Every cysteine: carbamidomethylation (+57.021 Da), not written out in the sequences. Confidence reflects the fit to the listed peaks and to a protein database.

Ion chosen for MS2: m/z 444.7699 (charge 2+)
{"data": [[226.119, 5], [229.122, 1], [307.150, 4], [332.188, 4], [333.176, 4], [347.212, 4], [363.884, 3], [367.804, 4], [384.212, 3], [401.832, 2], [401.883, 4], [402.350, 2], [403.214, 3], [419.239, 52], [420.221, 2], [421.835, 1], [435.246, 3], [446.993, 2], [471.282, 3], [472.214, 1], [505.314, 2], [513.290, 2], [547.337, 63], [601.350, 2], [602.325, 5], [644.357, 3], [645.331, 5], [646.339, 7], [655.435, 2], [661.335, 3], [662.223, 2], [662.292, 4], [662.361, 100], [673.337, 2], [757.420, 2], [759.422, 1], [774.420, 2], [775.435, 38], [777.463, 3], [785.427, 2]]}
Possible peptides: {"IIDKPFR": 0.99}
PTMs: none
Calculated mass: 887.5229 Da
Precursor error: +2.7 ppm
Matched intensity: 73%
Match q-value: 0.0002
Assigned peaks: 419.239 y3 +PFR; 547.337 y4 +K; 662.361 y5 +D; 775.435 y6 +I; 644.357 y5-H2O; 645.331 y5-NH3

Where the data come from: Sample origin: Brucella abortus. The sample: material: cell lysate; extract: Strep-tag affinity pull-down of MpcA (MagStrep XT beads). Digest: trypsin. Run on timsTOF Pro.